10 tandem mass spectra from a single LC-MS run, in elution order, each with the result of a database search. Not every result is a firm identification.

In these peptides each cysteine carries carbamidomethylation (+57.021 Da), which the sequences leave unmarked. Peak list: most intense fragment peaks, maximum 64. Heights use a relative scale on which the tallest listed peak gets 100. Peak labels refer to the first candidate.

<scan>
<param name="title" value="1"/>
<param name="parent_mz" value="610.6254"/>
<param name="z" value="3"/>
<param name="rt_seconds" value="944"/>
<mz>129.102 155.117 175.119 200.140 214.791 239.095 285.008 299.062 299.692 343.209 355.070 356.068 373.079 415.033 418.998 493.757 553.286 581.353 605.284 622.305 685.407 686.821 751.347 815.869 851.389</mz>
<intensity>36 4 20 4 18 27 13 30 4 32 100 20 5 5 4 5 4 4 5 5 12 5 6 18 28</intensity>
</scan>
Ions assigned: 175.119 is y(1) | 299.692 is y(5)++ | 685.407 is y(6) | 343.209 is y(6)++ | 493.757 is y(9)++ | 622.305 is y(11)++ | 686.821 is y(12)++ | 751.347 is y(13)++ | 815.869 is y(14)++ | 851.389 is y(15)++ | 200.140 is b(2) | 581.353 is y(5)-NH3
Candidates:
1) KAEEEQEGEDSPGLRR - 99%
Monoisotopic mass: 1828.8551 Da
Intensity explained: 35%
Bond coverage: 9 of 15
Protein: Mcm6 C-terminal winged-helix domain-containing protein (DPMN_078435, A0A9D4BP62)
Residues: 106-121
Precursor neutral mass: 1828.854 Da

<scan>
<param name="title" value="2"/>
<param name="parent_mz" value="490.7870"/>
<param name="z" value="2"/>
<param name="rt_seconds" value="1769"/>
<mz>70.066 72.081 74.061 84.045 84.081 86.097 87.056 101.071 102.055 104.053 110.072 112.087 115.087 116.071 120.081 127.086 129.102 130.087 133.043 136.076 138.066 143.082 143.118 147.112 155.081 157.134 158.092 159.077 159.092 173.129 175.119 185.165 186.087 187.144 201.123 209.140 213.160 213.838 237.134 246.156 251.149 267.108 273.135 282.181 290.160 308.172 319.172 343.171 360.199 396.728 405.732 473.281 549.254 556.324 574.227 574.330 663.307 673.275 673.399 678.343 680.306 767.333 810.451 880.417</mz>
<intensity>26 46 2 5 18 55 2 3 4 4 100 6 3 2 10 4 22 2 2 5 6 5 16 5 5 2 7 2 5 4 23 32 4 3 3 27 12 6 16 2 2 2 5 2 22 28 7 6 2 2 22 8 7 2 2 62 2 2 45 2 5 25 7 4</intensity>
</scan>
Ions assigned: 175.119 is y(1) | 246.156 is y(2) | 360.199 is y(3) | 473.281 is y(4) | 574.330 is y(5) | 673.399 is y(6) | 810.451 is y(7) | 405.732 is y(7)++ | 308.172 is b(3) | 158.092 is y(1)-NH3 | 343.171 is y(3)-NH3 | 556.324 is y(5)-H2O | 396.728 is y(7)-H2O++ | 290.160 is b(3)-H2O | 143.118 is a(2) | 173.129 is int. VT-CO | 186.087 is int. NA | 201.123 is int. VT | 209.140 is int. HV-CO | 237.134 is int. HV | 251.149 is int. IH | 72.081 is immonium V | 74.061 is immonium T | 86.097 is immonium L/I | 87.056 is immonium N | 110.072 is immonium H | 112.087 is immonium R-NH3
Candidates:
1) GIHVTINAR - 99%
Monoisotopic mass: 979.5563 Da
Intensity explained: 67%
Bond coverage: 7 of 8
Protein: Drebrin-like protein (DPMN_098382, A0A9D4R6M6)
Residues: 33-41
Precursor neutral mass: 979.559 Da

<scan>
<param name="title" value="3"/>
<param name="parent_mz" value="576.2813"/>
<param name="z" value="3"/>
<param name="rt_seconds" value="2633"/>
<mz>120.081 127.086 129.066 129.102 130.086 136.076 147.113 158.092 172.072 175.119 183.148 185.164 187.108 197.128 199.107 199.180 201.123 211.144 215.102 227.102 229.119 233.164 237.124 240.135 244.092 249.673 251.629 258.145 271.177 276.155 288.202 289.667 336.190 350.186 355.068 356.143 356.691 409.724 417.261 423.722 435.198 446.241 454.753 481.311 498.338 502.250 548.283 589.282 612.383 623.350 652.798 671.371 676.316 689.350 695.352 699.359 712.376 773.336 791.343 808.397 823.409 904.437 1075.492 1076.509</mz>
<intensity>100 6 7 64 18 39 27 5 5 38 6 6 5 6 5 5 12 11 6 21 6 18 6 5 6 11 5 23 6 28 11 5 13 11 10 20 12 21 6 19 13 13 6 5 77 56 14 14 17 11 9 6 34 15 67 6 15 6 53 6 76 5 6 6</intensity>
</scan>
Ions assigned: 147.113 is y(1) | 276.155 is y(2) | 502.250 is y(4) | 251.629 is y(4)++ | 589.282 is y(5) | 676.316 is y(6) | 791.343 is y(7) | 417.261 is b(3) | 695.352 is b(5) | 823.409 is b(6) | 129.102 is y(1)-H2O | 130.086 is y(1)-NH3 | 258.145 is y(2)-H2O | 773.336 is y(7)-H2O | 233.164 is a(2) | 199.107 is int. PE-CO | 201.123 is int. ID-CO | 227.102 is int. PE | 229.119 is int. ID | 244.092 is int. DQ | 356.143 is int. PEE | 435.198 is int. RYD | 548.283 is int. LRYD | 120.081 is immonium F | 136.076 is immonium Y
Candidates:
1) FLRYDQIDSSPEEK - 99%
Monoisotopic mass: 1725.8210 Da
Intensity explained: 62%
Bond coverage: 9 of 13
Protein: Elongation factor Tu (DPMN_118685, A0A9D4GGW5)
Residues: 89-102
Precursor neutral mass: 1725.822 Da

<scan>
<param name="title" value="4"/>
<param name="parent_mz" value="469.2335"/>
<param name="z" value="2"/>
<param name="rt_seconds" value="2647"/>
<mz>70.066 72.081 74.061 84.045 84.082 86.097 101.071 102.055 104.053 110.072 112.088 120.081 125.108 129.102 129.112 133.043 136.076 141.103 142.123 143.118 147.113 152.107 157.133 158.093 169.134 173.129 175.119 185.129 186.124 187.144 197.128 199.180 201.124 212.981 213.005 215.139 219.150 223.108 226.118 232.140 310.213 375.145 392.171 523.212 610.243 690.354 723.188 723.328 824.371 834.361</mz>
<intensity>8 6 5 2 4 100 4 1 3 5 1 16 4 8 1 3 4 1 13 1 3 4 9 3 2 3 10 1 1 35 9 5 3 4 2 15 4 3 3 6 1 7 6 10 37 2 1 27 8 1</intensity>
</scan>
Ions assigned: 175.119 is y(1) | 232.140 is y(2) | 392.171 is y(3) | 523.212 is y(4) | 610.243 is y(5) | 723.328 is y(6) | 824.371 is y(7) | 215.139 is b(2) | 158.093 is y(1)-NH3 | 375.145 is y(3)-NH3 | 197.128 is b(2)-H2O | 310.213 is b(3)-H2O | 187.144 is a(2) | 173.129 is int. LS-CO | 201.124 is int. LS | 74.061 is immonium T | 86.097 is immonium L/I | 104.053 is immonium M | 112.088 is immonium R-NH3 | 129.112 is immonium R | 133.043 is immonium C(cam)
Candidates:
1) LTLSMCGR - 99%
Monoisotopic mass: 936.4521 Da
Intensity explained: 71%
Bond coverage: 7 of 7
Protein: Uncharacterized protein (DPMN_101512, A0A9D4RA48)
Residues: 118-125
Precursor neutral mass: 936.452 Da

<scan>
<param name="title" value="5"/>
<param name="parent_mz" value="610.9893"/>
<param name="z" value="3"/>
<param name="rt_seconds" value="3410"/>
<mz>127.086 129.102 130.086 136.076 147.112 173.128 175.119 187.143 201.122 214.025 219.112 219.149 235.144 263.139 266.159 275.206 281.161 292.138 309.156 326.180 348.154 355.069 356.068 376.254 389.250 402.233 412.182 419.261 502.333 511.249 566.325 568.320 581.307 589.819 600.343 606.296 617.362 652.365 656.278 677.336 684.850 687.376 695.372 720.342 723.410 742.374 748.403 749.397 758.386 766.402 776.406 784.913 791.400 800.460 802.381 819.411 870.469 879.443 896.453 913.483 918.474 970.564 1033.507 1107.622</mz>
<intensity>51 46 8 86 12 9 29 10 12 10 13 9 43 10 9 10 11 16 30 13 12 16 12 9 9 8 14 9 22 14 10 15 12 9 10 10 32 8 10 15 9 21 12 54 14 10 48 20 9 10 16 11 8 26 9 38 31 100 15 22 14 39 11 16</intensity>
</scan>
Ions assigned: 175.119 is y(1) | 600.343 is y(6) | 687.376 is y(7) | 800.460 is y(8) | 970.564 is y(10) | 1107.622 is y(11) | 684.850 is y(13)++ | 784.913 is y(15)++ | 263.139 is b(2) | 776.406 is b(15)-H2O++ | 235.144 is a(2) | 136.076 is immonium Y
Candidates:
1) VYSICTHGILSGPAISR - 99%
Monoisotopic mass: 1829.9458 Da
Intensity explained: 25%
Bond coverage: 8 of 16
Protein: ribose-phosphate diphosphokinase (DPMN_115477, A0A9D4KM13)
Residues: 118-134
Precursor neutral mass: 1829.946 Da

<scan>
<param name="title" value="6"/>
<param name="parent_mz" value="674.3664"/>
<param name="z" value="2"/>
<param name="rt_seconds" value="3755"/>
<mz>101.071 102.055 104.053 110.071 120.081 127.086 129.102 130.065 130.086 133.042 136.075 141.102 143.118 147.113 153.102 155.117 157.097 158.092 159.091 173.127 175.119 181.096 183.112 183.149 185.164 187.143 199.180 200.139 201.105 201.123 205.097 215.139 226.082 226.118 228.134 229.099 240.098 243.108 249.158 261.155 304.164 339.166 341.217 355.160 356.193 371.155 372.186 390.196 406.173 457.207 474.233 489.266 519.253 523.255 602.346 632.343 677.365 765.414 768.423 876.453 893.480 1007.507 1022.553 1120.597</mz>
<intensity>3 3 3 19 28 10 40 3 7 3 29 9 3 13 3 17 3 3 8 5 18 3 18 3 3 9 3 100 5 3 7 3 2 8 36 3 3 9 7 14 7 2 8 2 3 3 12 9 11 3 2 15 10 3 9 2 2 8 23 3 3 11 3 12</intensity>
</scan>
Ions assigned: 147.113 is y(1) | 261.155 is y(2) | 390.196 is y(3) | 489.266 is y(4) | 602.346 is y(5) | 765.414 is y(6) | 1007.507 is y(8) | 1120.597 is y(9) | 228.134 is b(2) | 341.217 is b(3) | 129.102 is y(1)-H2O | 130.086 is y(1)-NH3 | 372.186 is y(3)-H2O | 876.453 is y(7)-NH3 | 200.139 is a(2) | 243.108 is int. NQ | 356.193 is int. LNQ | 406.173 is int. NQY | 519.253 is int. LNQY | 101.071 is immonium Q | 102.055 is immonium E | 136.075 is immonium Y
Candidates:
1) NILNQYLVENK - 99%
Monoisotopic mass: 1346.7194 Da
Intensity explained: 58%
Bond coverage: 8 of 10
Protein: Translocon-associated protein subunit beta (DPMN_114027, A0A9D4KIL4)
Residues: 33-43
Precursor neutral mass: 1346.718 Da

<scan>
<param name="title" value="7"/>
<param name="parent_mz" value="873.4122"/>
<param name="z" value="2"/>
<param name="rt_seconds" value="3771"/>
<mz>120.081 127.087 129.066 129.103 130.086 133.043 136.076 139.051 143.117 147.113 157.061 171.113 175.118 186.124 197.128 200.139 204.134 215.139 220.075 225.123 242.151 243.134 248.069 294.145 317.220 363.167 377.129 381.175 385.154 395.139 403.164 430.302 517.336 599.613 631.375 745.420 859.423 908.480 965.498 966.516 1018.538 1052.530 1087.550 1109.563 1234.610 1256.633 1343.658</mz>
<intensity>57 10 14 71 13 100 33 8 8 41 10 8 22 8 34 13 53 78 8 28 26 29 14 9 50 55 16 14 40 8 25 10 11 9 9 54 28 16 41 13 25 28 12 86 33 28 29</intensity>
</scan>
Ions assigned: 147.113 is y(1) | 204.134 is y(2) | 317.220 is y(3) | 430.302 is y(4) | 517.336 is y(5) | 631.375 is y(6) | 745.420 is y(8) | 908.480 is y(9) | 965.498 is y(10) | 1052.530 is y(11) | 1109.563 is y(12) | 1256.633 is y(13) | 1343.658 is y(14) | 243.134 is b(2) | 403.164 is b(3) | 129.103 is y(1)-H2O | 130.086 is y(1)-NH3 | 186.124 is y(2)-H2O | 225.123 is b(2)-H2O | 385.154 is b(3)-H2O | 215.139 is a(2) | 143.117 is int. LG-CO | 171.113 is int. LG | 220.075 is int. CS-CO | 248.069 is int. CS | 377.129 is int. CSF-H2O | 395.139 is int. CSF | 120.081 is immonium F | 133.043 is immonium C(cam) | 136.076 is immonium Y
Candidates:
1) EICSFGSGYGGNSILGK - 70%
2) EICSFGSGYGGNSLLGK - 30%
Leucine and isoleucine cannot be told apart here.
Precursor neutral mass: 1744.810 Da

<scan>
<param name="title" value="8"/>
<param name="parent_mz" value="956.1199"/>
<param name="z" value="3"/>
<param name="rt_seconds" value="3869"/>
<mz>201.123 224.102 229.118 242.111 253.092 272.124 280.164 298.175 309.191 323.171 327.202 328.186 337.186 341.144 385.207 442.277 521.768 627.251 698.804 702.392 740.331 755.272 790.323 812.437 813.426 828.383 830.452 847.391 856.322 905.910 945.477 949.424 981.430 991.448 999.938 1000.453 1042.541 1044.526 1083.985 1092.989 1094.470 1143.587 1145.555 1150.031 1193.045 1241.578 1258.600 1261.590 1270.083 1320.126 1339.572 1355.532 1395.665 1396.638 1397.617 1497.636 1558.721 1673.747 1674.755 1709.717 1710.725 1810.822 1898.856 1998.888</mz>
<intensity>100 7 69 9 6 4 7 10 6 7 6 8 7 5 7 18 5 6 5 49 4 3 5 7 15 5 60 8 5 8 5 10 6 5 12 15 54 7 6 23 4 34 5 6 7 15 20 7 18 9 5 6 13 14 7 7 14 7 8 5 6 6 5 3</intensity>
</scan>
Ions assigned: 442.277 is y(4) | 702.392 is y(6) | 830.452 is y(7) | 945.477 is y(8) | 1042.541 is y(9) | 521.768 is y(9)++ | 1143.587 is y(10) | 1258.600 is y(11) | 1395.665 is y(12) | 1558.721 is y(13) | 1673.747 is y(14) | 1810.822 is y(15) | 905.910 is y(15)++ | 949.424 is y(16)++ | 1998.888 is y(17) | 999.938 is y(17)++ | 1092.989 is y(18)++ | 1193.045 is y(20)++ | 1241.578 is y(21)++ | 1270.083 is y(22)++ | 229.118 is b(2) | 328.186 is b(3) | 385.207 is b(4) | 813.426 is y(7)-NH3 | 828.383 is y(14)-H2O++ | 991.448 is y(17)-NH3++ | 1083.985 is y(18)-H2O++ | 201.123 is a(2) | 224.102 is int. GPS-H2O | 242.111 is int. GPS | 253.092 is int. HD | 280.164 is int. PSI-H2O | 298.175 is int. PSI | 341.144 is int. PDQ | 1674.755 is y(14) iso1
Candidates:
1) DIVGPSIWTSHDYHDTPDQPYPAVR - 99%
Monoisotopic mass: 2865.3358 Da
Intensity explained: 77%
Bond coverage: 18 of 24
Protein: Cytochrome c oxidase subunit 4 (DPMN_175870, A0A9D4E7E2)
Residues: 64-88
Precursor neutral mass: 2865.338 Da

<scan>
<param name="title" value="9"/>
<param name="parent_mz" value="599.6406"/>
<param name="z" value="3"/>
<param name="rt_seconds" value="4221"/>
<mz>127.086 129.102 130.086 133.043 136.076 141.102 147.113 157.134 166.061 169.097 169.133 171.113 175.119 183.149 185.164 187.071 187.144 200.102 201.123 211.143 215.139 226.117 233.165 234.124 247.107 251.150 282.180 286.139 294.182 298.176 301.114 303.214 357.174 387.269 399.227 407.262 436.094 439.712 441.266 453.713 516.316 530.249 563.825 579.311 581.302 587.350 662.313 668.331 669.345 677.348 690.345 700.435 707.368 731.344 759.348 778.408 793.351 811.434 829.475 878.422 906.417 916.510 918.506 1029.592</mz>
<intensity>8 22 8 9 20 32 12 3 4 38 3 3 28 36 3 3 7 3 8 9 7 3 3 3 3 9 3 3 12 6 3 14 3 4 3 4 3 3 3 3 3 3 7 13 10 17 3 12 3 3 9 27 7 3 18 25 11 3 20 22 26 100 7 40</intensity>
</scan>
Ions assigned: 147.113 is y(1) | 294.182 is y(2) | 407.262 is y(3) | 579.311 is y(5) | 707.368 is y(6) | 778.408 is y(7) | 399.227 is b(3) | 759.348 is b(6) | 906.417 is b(7) | 453.713 is b(7)++ | 129.102 is y(1)-H2O | 130.086 is y(1)-NH3 | 690.345 is y(6)-NH3 | 581.302 is b(5)-H2O | 215.139 is a(2) | 731.344 is a(6) | 878.422 is a(7) | 286.139 is int. GDL | 301.114 is int. QGD | 133.043 is immonium C(cam)
Candidates:
1) ELRAECFIAQGDLFK - 99%
Monoisotopic mass: 1795.8927 Da
Intensity explained: 29%
Bond coverage: 9 of 14
Protein: J domain-containing protein (DPMN_133237, A0A9D4FWL6)
Residues: 192-206
Precursor neutral mass: 1795.900 Da
Apparently also in the isolation window: APISELAEIVR, 2+, precursor 599.34. Ions: 169.097 is b(2) | 175.119 is y(1) | 282.180 is b(3) | 387.269 is y(3) | 516.316 is y(4) | 587.350 is y(5) | 700.435 is y(6) | 829.475 is y(7) | 916.510 is y(8) | 1029.592 is y(9)

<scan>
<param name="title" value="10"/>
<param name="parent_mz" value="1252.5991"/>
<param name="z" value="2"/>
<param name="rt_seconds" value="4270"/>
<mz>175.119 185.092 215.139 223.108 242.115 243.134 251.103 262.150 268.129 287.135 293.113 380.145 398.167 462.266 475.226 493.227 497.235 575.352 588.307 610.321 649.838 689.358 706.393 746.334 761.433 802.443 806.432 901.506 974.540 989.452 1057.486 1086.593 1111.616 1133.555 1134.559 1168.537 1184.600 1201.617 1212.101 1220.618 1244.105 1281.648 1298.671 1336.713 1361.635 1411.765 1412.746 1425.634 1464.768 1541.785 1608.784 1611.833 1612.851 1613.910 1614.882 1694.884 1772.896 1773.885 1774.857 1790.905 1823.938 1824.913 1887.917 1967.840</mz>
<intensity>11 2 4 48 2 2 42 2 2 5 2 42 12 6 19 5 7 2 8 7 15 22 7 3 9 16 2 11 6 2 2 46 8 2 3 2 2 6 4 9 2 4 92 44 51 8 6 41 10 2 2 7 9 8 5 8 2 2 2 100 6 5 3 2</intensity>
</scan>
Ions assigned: 175.119 is y(1) | 262.150 is y(2) | 462.266 is y(4) | 575.352 is y(5) | 761.433 is y(6) | 974.540 is y(8) | 1111.616 is y(9) | 1336.713 is y(11) | 1464.768 is y(12) | 1611.833 is y(13) | 806.432 is y(13)++ | 1887.917 is y(15) | 746.334 is b(7) | 1694.884 is y(14)-CH4SO | 1244.105 is precursor-NH3++
Candidates:
1) MPSTTVEM(+15.99)FQPQHNVWLSLSR - 85%
Monoisotopic mass: 2503.1988 Da
Intensity explained: 15%
Bond coverage: 12 of 20
Protein: Uncharacterized protein (DPMN_131114, A0A9D4H414)
Residues: 164-184
Precursor neutral mass: 2503.184 Da

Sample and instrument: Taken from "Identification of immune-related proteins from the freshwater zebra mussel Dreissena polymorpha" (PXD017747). Origin (species): Dreissena polymorpha. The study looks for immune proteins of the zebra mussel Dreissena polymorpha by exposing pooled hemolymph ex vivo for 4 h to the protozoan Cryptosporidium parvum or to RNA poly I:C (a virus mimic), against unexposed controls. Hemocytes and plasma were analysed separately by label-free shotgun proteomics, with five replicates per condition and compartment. The protease used was trypsin. Acquisition instrument: Q Exactive HF.